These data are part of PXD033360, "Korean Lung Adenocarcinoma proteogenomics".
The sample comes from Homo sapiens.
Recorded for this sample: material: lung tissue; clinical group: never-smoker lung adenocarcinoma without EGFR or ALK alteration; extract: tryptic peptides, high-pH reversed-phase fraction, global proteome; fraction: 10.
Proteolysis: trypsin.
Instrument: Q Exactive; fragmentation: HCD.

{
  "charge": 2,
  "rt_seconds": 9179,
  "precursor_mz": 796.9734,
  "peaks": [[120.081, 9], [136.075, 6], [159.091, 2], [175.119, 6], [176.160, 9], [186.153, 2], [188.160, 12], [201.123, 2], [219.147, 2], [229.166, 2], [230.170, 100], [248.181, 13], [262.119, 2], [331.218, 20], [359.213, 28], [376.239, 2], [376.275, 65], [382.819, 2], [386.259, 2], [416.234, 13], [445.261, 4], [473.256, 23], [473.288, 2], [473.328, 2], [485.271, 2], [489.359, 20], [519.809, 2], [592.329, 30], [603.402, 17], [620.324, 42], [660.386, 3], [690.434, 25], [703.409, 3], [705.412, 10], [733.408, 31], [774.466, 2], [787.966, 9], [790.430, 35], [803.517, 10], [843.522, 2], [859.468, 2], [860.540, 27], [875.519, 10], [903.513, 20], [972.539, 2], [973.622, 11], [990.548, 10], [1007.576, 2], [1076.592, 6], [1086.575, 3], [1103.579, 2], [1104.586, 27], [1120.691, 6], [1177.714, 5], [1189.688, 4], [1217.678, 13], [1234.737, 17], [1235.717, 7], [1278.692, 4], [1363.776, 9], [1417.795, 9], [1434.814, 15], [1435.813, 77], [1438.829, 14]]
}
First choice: (tmt)-Q(deam)GGFLGLSNIK(tmt)
Match probability: 0.99
Mods: a TMT 6/10/11-plex tag on the N-terminus, deamidation on Q1 and a TMT 6/10/11-plex tag on K11; Chemical formula: C67[13C]8H123N15[15N]2O20; Calculated mass: 1591.9339 Da; Mass error: -1.1 ppm; Intensity explained: 75%; Bond coverage: 10 of 10; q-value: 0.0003; From protein: Mucin-1 (MUC1, P15941); Location: 1083-1093; Species: Homo sapiens; Residues the ladder does not order: none
Interpreted peaks:
120.081	imm(F)
201.123	internal LS
230.170	cleaved tag
262.119	internal GGF
331.218	a1
359.213	b1
376.275	y1
416.234	b2
445.261	a3
473.256	b3
489.359	y2
592.329	a4
603.402	y3
620.324	b4
690.434	y4
705.412	a5
733.408	b5
787.966	precursor-H2O++
790.430	b6
803.517	y5
860.540	y6
875.519	a7
903.513	b7
972.539	b8-H2O
973.622	y7
990.548	b8
1076.592	a9
1086.575	b9-H2O
1104.586	b9
1120.691	y8
1177.714	y9
1217.678	b10
1234.737	y10